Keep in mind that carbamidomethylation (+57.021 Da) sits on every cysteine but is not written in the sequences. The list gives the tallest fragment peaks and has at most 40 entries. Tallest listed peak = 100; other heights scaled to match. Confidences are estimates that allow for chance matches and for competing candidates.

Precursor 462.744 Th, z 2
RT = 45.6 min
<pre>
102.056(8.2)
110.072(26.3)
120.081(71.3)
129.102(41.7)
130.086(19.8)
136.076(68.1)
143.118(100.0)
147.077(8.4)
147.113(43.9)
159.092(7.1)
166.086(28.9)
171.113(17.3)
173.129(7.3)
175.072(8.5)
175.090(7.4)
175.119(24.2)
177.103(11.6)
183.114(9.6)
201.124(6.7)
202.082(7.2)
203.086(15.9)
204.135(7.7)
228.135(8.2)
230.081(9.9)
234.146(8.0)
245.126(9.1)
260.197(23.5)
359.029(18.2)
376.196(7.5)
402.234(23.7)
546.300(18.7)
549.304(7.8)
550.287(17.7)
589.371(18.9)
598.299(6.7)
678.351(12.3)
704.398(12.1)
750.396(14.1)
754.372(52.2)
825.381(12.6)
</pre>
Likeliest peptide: GIGFTNTSK (confidence 99%)
PTMs: none
Formula: C40H65N11O14
Matched intensity: 46%
Cleavages seen: 5 of 8
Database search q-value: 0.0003
Precursor neutral mass: 923.473 Da
Assigned peaks: 143.118 a2, 120.081 immonium F, 754.372 y7, 147.113 y1, 129.102 y1-H2O, 130.086 y1-NH3, 550.287 y5, 171.113 b2, 228.135 b3, 234.146 y2

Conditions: Protein cleavage by trypsin. Method used for fragmentation: HCD.